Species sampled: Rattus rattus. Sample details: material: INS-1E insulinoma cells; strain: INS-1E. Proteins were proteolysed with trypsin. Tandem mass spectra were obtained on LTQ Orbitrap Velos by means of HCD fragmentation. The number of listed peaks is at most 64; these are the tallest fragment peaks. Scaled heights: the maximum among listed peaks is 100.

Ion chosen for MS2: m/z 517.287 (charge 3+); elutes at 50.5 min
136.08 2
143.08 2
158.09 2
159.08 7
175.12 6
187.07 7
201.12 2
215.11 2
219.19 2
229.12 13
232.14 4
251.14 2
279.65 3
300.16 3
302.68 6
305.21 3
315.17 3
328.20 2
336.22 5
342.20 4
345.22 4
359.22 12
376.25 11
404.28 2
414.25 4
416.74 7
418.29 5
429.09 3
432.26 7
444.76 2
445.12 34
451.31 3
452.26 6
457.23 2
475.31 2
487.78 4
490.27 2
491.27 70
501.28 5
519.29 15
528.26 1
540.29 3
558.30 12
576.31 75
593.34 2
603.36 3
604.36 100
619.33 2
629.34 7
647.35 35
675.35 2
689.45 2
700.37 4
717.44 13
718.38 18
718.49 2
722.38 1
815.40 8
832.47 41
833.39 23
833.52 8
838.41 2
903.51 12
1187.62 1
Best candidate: (+304.21)-ADLIDAAGSSLGR, very high
Chemical formula: C58[13C]7H112N19[15N]O23
Bond coverage: 12 of 12
Fragment matches: 143.08 (int(AA)), 158.09 (y1-NH3), 159.08 (int(DA-CO)), 175.12 (y1), 187.07 (int(DA)), 201.12 (int(SL)), 215.11 (y2-NH3), 229.12 (int(DL)), 232.14 (y2), 251.14 (y5-H2O^2+), 279.65 (y6-H2O^2+), 300.16 (int(IDA)), 305.21 (intact tag), 315.17 (y7-H2O^2+), 328.20 (y3-NH3), 342.20 (int(DLI)), 345.22 (y3), 376.25 (b1), 414.25 (y4-H2O), 432.26 (y4), 457.23 (int(DLID)), 491.27 (b2), 501.28 (y5-H2O), 519.29 (y5), 558.30 (y6-H2O), 576.31 (y6), 604.36 (b3), 629.34 (y7-H2O), 647.35 (y7), 689.45 (a4), 700.37 (y8-H2O), 717.44 (b4), 718.38 (y8), 815.40 (y9-H2O), 832.47 (b5), 833.39 (y9), 903.51 (b6), 1187.62 (b10-H2O)